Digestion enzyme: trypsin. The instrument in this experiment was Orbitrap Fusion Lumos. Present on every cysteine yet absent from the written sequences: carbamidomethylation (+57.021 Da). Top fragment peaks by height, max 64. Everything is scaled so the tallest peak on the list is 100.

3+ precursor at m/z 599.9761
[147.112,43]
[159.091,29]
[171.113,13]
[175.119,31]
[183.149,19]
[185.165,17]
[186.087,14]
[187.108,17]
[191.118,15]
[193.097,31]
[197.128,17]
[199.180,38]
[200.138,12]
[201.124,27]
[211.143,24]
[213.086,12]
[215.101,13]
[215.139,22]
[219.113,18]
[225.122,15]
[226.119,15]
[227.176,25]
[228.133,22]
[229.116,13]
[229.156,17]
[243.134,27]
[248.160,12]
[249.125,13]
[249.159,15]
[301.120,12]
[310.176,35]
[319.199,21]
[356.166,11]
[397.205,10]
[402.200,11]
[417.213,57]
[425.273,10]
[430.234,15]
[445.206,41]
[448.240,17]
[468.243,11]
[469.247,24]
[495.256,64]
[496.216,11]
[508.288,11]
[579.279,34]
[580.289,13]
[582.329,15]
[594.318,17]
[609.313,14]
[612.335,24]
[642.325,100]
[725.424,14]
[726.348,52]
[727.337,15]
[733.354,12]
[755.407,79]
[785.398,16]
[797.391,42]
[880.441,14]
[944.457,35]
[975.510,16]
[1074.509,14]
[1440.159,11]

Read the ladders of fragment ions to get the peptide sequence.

For the precursor at m/z 599.9761 in charge state 3+, the neutral mass is 1796.906 Da.

The y-ion series, read from the C-terminus, with a start of 19.018 (water plus a proton):
y1 147.112: +128.094 = K
y2 248.160: +101.048 = T
y3 319.199: +71.039 = A
y4 448.240: +129.041 = E
y5 579.279: +131.039 = M
y6 726.348: +147.069 = F
y7 797.391: +71.043 = A
y8 944.457: +147.066 = F
The gap from the last y ion to the whole peptide (MH+) is 853.46, which corresponds to a gap, not read here

Reading the b ions from the N-terminus, with a proton (1.007) as the start:
b2 228.133: +227.126 = a gap that may be A + R, or L/I + N, or Q + V (this step gives no order)
b4 402.200: +174.067 = a mass that would fit S + S
b6 612.335: +210.135 = a gap that may be L/I + P (this step gives no order)
b7 725.424: +113.089 = L/I

Between the cleavages of b 725.424 and y 944.457, by the precursor mass: 129.04 = E

The steps fix {227.126}{174.067}{210.135}LEFAFMEATK, where a mass stands for residues that they leave open. I and L are not distinguished.

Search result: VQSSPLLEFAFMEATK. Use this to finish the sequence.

VQ weighs 227.127, for the gap of 227.126.
SS weighs 174.064, for the gap of 174.067.
PL weighs 210.137, for the gap of 210.135.
Peptide mass: 1796.902 Da (calculated).

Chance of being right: 0.99
Fragment annotation: y_1 147.112 | a_2 200.138 | b_2 228.133 | y_2 248.160 | y_3 319.199 | b_4 402.200 | y_4-H2O 430.234 | y_4 448.240 | y_13^3 495.256 | y_5 579.279 | b_6-H2O 594.318 | b_6 612.335 | b_7 725.424 | y_6 726.348 | y_7 797.391 | y_8 944.457